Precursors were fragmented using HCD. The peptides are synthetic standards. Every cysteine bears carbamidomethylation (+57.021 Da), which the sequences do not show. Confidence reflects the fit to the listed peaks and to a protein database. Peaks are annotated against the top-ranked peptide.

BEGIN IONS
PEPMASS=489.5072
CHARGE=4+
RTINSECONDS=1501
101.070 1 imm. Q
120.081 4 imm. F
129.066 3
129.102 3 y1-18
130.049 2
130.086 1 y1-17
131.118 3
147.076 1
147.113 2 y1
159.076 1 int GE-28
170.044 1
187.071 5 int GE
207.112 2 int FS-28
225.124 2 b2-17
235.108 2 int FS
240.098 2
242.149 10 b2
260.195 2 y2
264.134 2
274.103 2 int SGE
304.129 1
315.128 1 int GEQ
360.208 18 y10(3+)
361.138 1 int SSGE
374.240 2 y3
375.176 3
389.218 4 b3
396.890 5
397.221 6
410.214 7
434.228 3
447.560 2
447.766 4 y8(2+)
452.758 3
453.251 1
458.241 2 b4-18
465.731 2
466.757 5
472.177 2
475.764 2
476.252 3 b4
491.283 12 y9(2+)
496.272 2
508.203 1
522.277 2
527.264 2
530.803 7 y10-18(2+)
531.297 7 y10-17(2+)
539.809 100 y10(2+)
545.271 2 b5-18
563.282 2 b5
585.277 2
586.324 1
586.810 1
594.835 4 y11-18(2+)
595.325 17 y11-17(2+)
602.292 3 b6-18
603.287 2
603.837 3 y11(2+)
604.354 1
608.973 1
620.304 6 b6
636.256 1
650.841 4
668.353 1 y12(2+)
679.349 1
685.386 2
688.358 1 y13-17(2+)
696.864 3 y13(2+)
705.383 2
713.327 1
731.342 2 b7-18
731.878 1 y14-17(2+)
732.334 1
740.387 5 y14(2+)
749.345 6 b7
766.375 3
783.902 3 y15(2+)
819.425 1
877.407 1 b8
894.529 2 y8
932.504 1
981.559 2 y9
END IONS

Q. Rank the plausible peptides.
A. {"LQFSSGEQPSGGRIHNLK": "very strong"}

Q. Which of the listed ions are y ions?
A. y1, y2, y3, y8, y9, y10, y11, y12, y13, y14 and y15.

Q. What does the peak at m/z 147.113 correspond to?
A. That's y1 at m/z 147.113, in other words the last residue (K), charge 1+.